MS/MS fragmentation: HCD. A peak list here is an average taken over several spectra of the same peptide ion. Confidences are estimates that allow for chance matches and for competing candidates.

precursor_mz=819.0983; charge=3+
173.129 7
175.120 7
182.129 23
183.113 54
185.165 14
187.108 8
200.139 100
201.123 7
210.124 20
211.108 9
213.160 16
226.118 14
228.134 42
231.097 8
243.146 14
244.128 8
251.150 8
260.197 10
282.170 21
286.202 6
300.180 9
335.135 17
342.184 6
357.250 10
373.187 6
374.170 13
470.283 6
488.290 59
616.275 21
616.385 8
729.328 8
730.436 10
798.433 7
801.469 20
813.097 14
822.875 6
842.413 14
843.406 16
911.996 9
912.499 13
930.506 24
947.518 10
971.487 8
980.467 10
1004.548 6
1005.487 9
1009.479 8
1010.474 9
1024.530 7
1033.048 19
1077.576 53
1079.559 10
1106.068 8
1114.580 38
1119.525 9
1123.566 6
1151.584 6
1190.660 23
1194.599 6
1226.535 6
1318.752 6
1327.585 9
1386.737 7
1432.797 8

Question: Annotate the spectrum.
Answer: 200.14 (a2), 210.12 (b2-H2O), 211.11 (b2-NH3), 228.13 (b2), 243.15 (int(NK)), 260.20 (y2), 300.18 (y5-NH3^2), 335.14 (int(YGN)), 342.18 (int(PML)), 373.19 (b3-H2O), 374.17 (b3-NH3), 470.28 (y4-H2O), 488.29 (y4), 616.28 (b6-NH3), 616.39 (y5), 729.33 (b7-H2O), 798.43 (y13^2), 801.47 (y7), 813.10 (prec-H2O^3), 842.41 (b8-H2O), 843.41 (b8-NH3), 912.00 (y15^2), 912.50 (y8-H2O), 930.51 (y8), 947.52 (y16^2), 1005.49 (b9-H2O), 1077.58 (y9), 1106.07 (y19-NH3^2), 1114.58 (y19^2), 1119.53 (b10-H2O), 1190.66 (y10), 1318.75 (y11), 1432.80 (y12)

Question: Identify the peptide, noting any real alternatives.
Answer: QVYGNANLYNKIFEANKPMLK
Certainty: 0.99